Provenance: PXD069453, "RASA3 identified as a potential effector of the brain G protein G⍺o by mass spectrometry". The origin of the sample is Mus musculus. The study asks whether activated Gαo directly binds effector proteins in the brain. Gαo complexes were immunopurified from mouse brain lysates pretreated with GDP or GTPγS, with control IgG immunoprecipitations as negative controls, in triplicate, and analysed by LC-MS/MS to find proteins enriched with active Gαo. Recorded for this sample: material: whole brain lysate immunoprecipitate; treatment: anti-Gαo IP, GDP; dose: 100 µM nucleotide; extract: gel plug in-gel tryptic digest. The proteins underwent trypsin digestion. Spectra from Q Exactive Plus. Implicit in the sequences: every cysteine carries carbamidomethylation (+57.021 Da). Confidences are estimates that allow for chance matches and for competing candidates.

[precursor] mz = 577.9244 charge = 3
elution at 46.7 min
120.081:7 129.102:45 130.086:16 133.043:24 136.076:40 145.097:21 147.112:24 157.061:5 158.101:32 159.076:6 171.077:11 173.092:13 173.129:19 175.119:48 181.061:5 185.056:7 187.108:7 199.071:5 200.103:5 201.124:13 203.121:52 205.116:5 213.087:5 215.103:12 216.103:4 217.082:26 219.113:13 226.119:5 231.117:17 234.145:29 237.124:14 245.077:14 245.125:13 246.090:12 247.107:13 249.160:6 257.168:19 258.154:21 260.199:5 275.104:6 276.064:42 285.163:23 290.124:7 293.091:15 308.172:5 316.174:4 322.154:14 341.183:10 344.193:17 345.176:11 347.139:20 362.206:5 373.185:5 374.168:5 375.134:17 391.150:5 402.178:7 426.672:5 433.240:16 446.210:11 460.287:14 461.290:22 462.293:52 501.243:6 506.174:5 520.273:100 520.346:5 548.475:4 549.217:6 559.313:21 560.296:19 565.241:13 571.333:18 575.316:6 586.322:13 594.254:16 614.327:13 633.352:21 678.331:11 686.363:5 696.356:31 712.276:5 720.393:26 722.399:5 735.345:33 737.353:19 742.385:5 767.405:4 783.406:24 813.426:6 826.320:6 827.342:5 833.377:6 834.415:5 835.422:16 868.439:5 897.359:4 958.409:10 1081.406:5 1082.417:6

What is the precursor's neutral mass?
That works out to 1730.751 Da: (m/z − 1.00728) × 3.

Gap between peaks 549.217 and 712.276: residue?
The gap is 163.059, which matches tyrosine (Y), residue mass 163.063.

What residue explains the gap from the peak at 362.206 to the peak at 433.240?
Here the gap is 71.034, a match for alanine (A) with its residue mass of 71.037.

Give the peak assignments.
147.112 y1 +K, 234.145 y2 +S, 362.206 y3 +Q, 433.240 y4 +A, 520.273 y5 +S, 633.352 y6 +I, 720.393 y7 +S, 835.422 y8 +D, 402.178 b3 +TYH, 549.217 b4 +M(+15.99), 275.104 b4++, 712.276 b5 +Y, 826.320 b6 +N, 897.359 b7 +A, 129.102 y1-H2O, 130.086 y1-NH3, 344.193 y3-H2O, 345.176 y3-NH3, 173.092 y3-NH3++, 308.172 y6-H2O++, 247.107 b2-H2O, 1081.406 b9-H2O, 237.124 a2, 374.168 internal SAQS, 136.076 immonium Y, 1082.417 b9-H2O M+1

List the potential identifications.
TYHM(+15.99)YNADSISAQSK (very strong, 99%)

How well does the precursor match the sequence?
Compared with the calculated m/z (577.9263), the error amounts to -3.2 ppm.

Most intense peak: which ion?
Peak at m/z 520.273, assigned y5: the last 5 residues (SAQSK), charge 1+.